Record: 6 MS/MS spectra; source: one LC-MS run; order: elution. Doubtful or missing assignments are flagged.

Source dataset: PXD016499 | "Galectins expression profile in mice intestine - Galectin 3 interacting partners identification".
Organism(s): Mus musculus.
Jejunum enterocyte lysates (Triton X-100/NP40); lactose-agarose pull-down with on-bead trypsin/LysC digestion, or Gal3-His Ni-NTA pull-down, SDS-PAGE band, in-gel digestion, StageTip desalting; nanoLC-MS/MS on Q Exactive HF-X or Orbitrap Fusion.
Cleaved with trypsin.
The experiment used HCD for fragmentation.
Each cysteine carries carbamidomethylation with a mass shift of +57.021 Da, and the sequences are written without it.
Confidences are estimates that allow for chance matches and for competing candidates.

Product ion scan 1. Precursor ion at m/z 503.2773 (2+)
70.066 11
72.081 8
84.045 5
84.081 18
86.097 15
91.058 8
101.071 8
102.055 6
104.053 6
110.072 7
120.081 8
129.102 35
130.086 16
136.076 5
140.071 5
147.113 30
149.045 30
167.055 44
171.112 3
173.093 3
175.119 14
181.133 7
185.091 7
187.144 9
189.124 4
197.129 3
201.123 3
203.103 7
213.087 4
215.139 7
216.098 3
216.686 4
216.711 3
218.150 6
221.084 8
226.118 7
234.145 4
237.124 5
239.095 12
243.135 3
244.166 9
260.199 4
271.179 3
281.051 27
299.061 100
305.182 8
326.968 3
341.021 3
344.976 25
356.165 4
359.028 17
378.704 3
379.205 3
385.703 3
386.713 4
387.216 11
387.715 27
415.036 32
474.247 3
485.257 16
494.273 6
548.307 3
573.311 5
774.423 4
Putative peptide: (ac)-RQFVQSAK
Confidence: 35%
Neutral mass: 1004.540 Da
Ion assignments:
imm(V) 72.08
imm(Q-NH3) 84.05
imm(K-NH3) 84.08
imm(Q) 101.07
imm(F) 120.08
y(1)-H2O 129.10
y(1)-NH3 130.09
y(1) 147.11
y(2)-NH3 201.12
y(2) 218.15
y(3) 305.18
b(6)-H2O 2+ 385.70
b(3) 474.25
p-H2O 2+ 494.27
b(4) 573.31

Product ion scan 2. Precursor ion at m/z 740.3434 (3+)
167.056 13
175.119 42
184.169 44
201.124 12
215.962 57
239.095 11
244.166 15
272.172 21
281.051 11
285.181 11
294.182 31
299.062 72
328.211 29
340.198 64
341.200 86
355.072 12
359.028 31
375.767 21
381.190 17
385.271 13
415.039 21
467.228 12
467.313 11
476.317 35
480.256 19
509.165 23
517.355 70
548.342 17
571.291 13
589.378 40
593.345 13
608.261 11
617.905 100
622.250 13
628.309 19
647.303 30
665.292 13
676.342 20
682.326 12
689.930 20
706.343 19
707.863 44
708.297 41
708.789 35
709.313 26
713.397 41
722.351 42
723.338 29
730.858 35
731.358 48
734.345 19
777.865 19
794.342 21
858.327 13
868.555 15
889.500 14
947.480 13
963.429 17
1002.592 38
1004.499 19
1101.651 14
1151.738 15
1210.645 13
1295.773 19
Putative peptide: ASFNH(ox)FDKDHGGALGPEEFK
Confidence: 25%
Lower-ranked matches: ASFNHFDKDH(ox)GGALGPEEFK, probability 10%
These differ only in where the modification sits.
Neutral mass: 2218.008 Da
Ion assignments, assuming the first:
y(2) 294.18
y(11) 2+ 571.29
b(10) 2+ 608.26
b(12) 2+ 665.29
y(6) 706.34
p-H2O 3+ 734.35
y(9) 947.48
b(8) 963.43
y(10) 1004.50

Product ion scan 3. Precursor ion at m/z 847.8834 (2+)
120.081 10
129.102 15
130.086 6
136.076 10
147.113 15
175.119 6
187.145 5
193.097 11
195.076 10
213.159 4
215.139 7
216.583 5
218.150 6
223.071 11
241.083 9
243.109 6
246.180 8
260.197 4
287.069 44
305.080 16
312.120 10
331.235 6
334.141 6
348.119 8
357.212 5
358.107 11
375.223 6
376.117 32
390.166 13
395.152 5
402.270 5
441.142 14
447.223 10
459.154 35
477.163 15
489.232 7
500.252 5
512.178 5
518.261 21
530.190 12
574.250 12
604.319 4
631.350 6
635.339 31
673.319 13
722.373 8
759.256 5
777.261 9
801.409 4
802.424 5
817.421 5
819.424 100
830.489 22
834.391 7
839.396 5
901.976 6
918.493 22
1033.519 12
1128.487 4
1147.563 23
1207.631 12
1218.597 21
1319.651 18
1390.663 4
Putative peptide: (ac)-M(ox)DATANDVPSPYEVK
Confidence: 80%
Neutral mass: 1693.752 Da
Ion assignments:
y(1)-H2O 129.10
y(1)-NH3 130.09
imm(Y) 136.08
y(1) 147.11
b(2)-CH4SO 241.08
y(2) 246.18
b(2)-H2O 287.07
b(2) 305.08
b(3)-CH4SO 312.12
a(3) 348.12
y(3)-H2O 357.21
b(3)-H2O 358.11
y(3) 375.22
b(3) 376.12
internal-PYE 390.17
b(4)-H2O 459.15
b(4) 477.16
internal-PYEV 489.23
b(5)-H2O 530.19
internal-PSPYE 574.25
y(5) 635.34
internal-PSPYEV 673.32
y(6) 722.37
b(7)-H2O 759.26
y(7)-H2O 801.41
y(7) 819.42
y(8) 918.49
y(9) 1033.52
y(10) 1147.56
y(11) 1218.60
y(12) 1319.65

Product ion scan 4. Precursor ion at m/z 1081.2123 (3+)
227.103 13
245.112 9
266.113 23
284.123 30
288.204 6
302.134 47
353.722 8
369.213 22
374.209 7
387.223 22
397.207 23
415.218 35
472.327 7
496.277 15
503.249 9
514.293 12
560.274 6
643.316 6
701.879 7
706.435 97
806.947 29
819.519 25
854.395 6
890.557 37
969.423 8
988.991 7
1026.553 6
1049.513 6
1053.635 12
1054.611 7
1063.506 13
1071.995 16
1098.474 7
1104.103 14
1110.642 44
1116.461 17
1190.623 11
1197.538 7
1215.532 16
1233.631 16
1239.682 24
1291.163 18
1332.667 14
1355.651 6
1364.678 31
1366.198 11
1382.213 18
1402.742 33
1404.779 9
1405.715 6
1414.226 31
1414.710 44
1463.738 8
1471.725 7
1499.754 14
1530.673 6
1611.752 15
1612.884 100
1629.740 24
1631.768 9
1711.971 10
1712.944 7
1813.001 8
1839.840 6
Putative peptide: (ac)-TTGIVM(ox)DSGDGVTHTVPIYEGYALPHAILR
Confidence: 80%
Neutral mass: 3240.615 Da
Ion assignments:
b(2)-H2O 227.10
b(2) 245.11
b(3)-H2O 284.12
y(2) 288.20
b(3) 302.13
y(6) 2+ 353.72
internal-PIY 374.21
a(4) 387.22
b(4)-H2O 397.21
b(4) 415.22
y(4) 472.33
b(5)-H2O 496.28
internal-PIYE 503.25
b(5) 514.29
internal-PIYEG 560.27
b(6)-H2O 643.32
y(12) 2+ 701.88
y(6) 706.44
y(14) 2+ 806.95
y(7) 819.52
y(8) 890.56
y(9) 1053.64
y(20) 2+ 1104.10
y(10) 1110.64
y(23) 2+ 1233.63
y(11) 1239.68
y(24) 2+ 1291.16
y(25)-CH4SO 2+ 1332.67
y(25)-H2O 2+ 1355.65
y(25) 2+ 1364.68
y(26)-CH4SO 2+ 1382.21
y(12) 1402.74
y(26)-NH3 2+ 1405.72
y(26) 2+ 1414.23
b(15) 1530.67
b(16)-H2O 1611.75
y(14) 1612.88
b(16) 1629.74
y(15) 1711.97
y(16) 1813.00

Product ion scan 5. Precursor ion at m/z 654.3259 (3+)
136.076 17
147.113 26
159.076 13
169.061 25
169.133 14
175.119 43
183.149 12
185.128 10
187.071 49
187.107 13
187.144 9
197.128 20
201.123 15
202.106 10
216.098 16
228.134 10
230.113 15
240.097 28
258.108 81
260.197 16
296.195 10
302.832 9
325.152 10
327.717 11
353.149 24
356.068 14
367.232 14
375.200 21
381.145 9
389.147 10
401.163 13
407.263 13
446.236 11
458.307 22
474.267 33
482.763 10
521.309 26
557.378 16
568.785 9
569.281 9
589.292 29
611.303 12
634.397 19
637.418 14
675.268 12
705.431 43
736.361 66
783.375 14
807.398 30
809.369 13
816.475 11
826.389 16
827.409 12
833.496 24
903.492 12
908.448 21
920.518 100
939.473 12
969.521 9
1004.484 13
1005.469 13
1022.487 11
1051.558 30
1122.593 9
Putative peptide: (ac)-KDDPLTNLNTAFDVAER
Confidence: 80%
Neutral mass: 1959.956 Da
Ion assignments:
y(1) 175.12
y(3) 375.20
b(3) 401.16
y(4) 474.27
b(10)-H2O 2+ 568.79
b(10)-H2O 2+ M+1 569.28
y(5) 589.29
b(5) 611.30
y(6) 736.36
y(7) 807.40
b(7)-NH3 809.37
b(7) 826.39
y(8) 908.45
b(8) 939.47
y(9)-H2O 1004.48
y(9)-NH3 1005.47
y(9) 1022.49

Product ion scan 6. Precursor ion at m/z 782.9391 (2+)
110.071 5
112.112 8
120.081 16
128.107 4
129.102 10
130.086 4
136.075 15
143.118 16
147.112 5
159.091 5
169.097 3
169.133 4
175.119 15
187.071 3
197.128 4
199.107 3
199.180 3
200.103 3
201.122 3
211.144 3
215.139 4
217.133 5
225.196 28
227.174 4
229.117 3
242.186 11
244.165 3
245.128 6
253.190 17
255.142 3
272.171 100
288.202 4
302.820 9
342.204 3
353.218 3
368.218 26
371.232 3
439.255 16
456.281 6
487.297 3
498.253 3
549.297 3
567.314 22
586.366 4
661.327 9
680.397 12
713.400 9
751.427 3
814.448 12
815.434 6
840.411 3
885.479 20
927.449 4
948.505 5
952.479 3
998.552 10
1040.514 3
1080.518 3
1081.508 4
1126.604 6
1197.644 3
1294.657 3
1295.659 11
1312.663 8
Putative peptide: (+26)-LLDAQLATGGIVDPR
Confidence: 85%
Matched intensity: 61%
Bonds covered: 9 of 14
Neutral mass: 1563.864 Da
Order not shown by the fragments: L1-L2, G9-D13
Ion assignments:
a(1) 112.11
y(1) 175.12
internal-DA 187.07
internal-AQ 200.10
internal-LD-CO 201.12
a(2) 225.20
internal-LD 229.12
b(2) 253.19
y(2)-NH3 255.14
y(2) 272.17
b(3) 368.22
b(4) 439.26
b(5)-H2O 549.30
b(5) 567.31
b(6) 680.40
y(7) 713.40
b(7) 751.43
y(8) 814.45
y(9) 885.48
b(10)-H2O 948.51
y(10) 998.55
y(12) 1197.64
y(13)-H2O 1294.66
y(13)-NH3 1295.66